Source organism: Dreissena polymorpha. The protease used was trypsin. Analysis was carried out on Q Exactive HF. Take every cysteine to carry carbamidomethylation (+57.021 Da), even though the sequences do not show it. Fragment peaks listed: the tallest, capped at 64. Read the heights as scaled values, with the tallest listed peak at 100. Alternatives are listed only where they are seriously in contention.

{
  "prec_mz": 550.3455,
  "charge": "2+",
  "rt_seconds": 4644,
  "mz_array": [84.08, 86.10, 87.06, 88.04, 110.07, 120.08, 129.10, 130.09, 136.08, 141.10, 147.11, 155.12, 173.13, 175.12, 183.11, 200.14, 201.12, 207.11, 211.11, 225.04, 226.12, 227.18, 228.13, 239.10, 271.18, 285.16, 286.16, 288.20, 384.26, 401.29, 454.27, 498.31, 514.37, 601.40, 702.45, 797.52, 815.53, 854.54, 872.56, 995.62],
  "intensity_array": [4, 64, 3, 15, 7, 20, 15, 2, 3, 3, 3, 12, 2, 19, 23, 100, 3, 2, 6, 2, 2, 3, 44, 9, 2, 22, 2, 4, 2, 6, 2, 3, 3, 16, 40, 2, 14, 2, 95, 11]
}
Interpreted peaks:
- 175.12: y1 +R
- 288.20: y2 +I
- 401.29: y3 +L
- 514.37: y4 +I
- 601.40: y5 +S
- 702.45: y6 +T
- 815.53: y7 +L
- 872.56: y8 +G
- 228.13: b2 +NL
- 285.16: b3 +G
- 271.18: y2-NH3
- 384.26: y3-NH3
- 797.52: y7-H2O
- 854.54: y8-H2O
- 211.11: b2-NH3
- 87.06: a1
- 200.14: a2
- 173.13: int. SI-CO
- 183.11: int. SI-H2O
- 201.12: int. SI
- 227.18: int. IL
- 86.10: imm L/I
Proposed peptides:
1. NLGLTSILIR	0.99
Error: +0.3 ppm; Share of listed intensity explained: 80%; Bond coverage: 8 of 9; Protein match: non-specific serine/threonine protein kinase (DPMN_129770, A0A9D4K0U8); Neutral mass: 1098.676 Da; Order not fixed by the main ion series: N1-L2